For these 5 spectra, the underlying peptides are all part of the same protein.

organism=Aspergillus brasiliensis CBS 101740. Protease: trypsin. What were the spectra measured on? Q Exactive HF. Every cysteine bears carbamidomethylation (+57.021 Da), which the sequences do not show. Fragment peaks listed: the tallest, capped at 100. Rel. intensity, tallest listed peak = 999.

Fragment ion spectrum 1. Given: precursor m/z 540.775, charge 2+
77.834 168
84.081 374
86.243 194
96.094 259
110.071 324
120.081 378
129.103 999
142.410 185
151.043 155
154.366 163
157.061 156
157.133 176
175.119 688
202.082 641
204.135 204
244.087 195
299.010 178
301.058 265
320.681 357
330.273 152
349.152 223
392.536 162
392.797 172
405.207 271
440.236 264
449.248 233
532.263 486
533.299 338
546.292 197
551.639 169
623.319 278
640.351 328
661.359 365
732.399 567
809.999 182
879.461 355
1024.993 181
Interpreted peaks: y1 175.12; y3 405.21; y4 533.30; y5 661.36; y6 732.40; y7 879.46; y7^2 440.24; b2 202.08; b3 349.15; precursor-NH3^2 532.26; immonium K-NH3 84.08; immonium F 120.08
Leading candidate: SNFAQKTER
Confidence in the match: near certain

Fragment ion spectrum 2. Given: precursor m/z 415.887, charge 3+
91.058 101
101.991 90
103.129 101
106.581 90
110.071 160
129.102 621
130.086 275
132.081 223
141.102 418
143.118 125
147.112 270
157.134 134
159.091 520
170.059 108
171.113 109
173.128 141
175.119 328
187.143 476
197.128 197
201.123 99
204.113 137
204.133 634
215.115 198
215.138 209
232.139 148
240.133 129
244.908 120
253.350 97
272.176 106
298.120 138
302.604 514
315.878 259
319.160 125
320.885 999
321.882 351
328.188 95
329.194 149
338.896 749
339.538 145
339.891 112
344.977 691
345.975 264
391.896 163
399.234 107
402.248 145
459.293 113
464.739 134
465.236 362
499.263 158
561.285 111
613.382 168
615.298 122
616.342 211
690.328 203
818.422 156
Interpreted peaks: y1 147.11; y2 204.13; y3 319.16; y5 561.29; y6 690.33; y7 818.42; y1-H2O 129.10; y1-NH3 130.09; y8-H2O^2 464.74; a2 272.18; immonium W 159.09
Leading candidate: LWQKEEIDGK
Confidence in the match: near certain

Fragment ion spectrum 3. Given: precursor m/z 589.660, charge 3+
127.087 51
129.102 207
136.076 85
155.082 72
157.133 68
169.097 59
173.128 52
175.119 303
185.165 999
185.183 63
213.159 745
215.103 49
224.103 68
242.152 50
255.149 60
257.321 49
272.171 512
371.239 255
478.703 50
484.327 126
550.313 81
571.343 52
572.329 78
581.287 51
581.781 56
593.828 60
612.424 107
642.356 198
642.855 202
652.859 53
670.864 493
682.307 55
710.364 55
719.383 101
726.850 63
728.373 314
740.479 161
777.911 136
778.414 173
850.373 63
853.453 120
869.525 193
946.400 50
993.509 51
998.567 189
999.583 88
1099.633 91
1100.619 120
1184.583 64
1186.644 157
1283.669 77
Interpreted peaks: y1 175.12; y2 272.17; y3 371.24; y4 484.33; y5 612.42; y6 740.48; y7 869.53; y8 998.57; y9^2 550.31; y10 1186.64; y10^2 593.83; y11^2 642.36; y12^2 670.86; y13^2 728.37; y14^2 777.91; b2 213.16; b12 1283.67; y2-NH3 255.15; y13-H2O^2 719.38; a2 185.17; int. GP-CO 127.09; int. GP 155.08; int. VD 215.10; y11^2 isotope 642.86; y14^2 isotope 778.41
Leading candidate: VLVDGPSTEEQKIVPR
Confidence in the match: near certain

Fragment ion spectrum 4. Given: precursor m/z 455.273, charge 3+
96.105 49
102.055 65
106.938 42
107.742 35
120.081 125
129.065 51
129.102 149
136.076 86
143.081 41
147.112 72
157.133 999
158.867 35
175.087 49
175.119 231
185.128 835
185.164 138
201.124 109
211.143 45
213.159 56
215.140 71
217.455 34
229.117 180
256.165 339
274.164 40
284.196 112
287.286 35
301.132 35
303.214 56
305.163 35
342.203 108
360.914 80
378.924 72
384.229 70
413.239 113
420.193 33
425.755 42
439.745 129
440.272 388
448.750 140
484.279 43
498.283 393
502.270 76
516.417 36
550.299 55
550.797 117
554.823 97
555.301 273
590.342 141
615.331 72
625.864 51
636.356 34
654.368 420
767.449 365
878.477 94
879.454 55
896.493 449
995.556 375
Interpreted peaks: y1 175.12; y2 303.21; y3 440.27; y4 555.30; y5 654.37; y6 767.45; y6^2 384.23; y7 896.49; y7^2 448.75; y8 995.56; y8^2 498.28; y9^2 554.82; y10^2 590.34; y11^2 625.86; b2 185.13; b3 256.17; y5-H2O 636.36; y7-H2O 878.48; y7-H2O^2 439.75; a2 157.13; int. AA 143.08; int. IV-CO 185.16; int. VE-CO 201.12; int. IV 213.16; int. VE 229.12; int. AIV 284.20; int. IVE 342.20; int. AIVE 413.24; immonium E 102.06
Leading candidate: LAAIVEIVDHKR
Confidence in the match: near certain

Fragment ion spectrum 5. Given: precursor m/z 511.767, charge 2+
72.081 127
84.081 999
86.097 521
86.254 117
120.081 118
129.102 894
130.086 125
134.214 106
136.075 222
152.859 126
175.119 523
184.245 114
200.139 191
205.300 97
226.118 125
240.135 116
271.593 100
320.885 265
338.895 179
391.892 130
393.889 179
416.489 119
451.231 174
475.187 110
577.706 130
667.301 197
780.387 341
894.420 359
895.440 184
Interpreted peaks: y1 175.12; y3 451.23; y5 667.30; y6 780.39; y7 894.42; b2-NH3 226.12; immonium K-NH3 84.08; immonium L/I 86.10; immonium F 120.08
Leading candidate: KNLTDFER
Confidence in the match: near certain

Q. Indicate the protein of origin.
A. KOW domain-containing protein (ASPBRDRAFT_77378, A0A1L9UBR2).

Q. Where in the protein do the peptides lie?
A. LAAIVEIVDHKR (69-80), VLVDGPSTEEQKIVPR (81-96), LWQKEEIDGK (126-135), SNFAQKTER (139-147), KNLTDFER (152-159).

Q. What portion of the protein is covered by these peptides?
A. 29% of the sequence (55 out of 187 residues).